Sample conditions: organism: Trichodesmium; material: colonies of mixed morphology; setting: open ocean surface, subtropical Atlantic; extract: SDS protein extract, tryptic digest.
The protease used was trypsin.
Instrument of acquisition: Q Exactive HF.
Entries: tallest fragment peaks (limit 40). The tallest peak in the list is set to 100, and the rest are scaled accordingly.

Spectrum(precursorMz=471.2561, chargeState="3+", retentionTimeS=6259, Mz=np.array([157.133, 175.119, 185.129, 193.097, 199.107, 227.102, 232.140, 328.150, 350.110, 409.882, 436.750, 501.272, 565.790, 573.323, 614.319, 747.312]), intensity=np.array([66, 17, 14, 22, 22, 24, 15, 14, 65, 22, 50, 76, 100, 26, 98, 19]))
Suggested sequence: AIPEELEIERGR - 99%
Modifications: none | Calculated monoisotopic mass: 1410.7467 Da
Fragment annotation: 175.119 [y_1], 232.140 [y_2], 436.750 [y_7^2+], 501.272 [y_8^2+], 565.790 [y_9^2+], 614.319 [y_10^2+], 409.882 [y_10^3+], 185.129 [b_2], 157.133 [a_2], 199.107 [int(PE-CO)], 227.102 [int(PE)]